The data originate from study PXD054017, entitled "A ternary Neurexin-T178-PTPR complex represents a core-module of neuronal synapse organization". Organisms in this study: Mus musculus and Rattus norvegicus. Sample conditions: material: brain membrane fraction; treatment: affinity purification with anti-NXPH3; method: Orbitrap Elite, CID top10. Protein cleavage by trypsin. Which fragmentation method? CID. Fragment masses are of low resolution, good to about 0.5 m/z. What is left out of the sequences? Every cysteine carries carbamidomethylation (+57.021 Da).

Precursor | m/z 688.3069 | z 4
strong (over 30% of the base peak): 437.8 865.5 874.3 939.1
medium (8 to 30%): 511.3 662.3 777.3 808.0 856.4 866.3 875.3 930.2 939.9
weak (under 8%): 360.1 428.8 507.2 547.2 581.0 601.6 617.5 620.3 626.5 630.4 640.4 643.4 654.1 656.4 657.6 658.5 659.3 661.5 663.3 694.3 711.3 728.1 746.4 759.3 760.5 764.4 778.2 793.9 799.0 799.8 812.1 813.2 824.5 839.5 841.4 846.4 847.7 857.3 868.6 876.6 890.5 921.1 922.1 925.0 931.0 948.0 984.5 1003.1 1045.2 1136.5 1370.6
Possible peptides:
- MGQAGSTISNSHAQPFDFPDDSQNAK (90%)
Mods: none; Elemental formula: C115H172N34O43S; Calculated mass: 2749.2038 Da; Bond coverage: 8 of 25; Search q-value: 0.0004; Protein: Gap junction alpha-1 protein (Gja1, P23242); Taxon: Mus musculus; Neutral mass: 2749.198 Da; Order not shown by the fragments: M1-I8, S9-Q14, P15-F16, S22-K26
Ions assigned: 360.1 [a4], 437.8 [y8++], 511.3 [y9++], 547.2 [y5], 662.3 [y6], 663.3 [y6 M+1], 759.3 [y7-H2O], 760.5 [y7-H2O M+1], 777.3 [y7], 778.2 [y7 M+1], 808.0 [b16++], 856.4 [y8-H2O or b17-H2O++], 865.5 [b17++], 874.3 [y8], 875.3 [y8 M+1], 930.2 [b18-H2O++ or b18-NH3++], 939.1 [b18++], 1003.1 [y18++], 1136.5 [y10], 1370.6 [b14]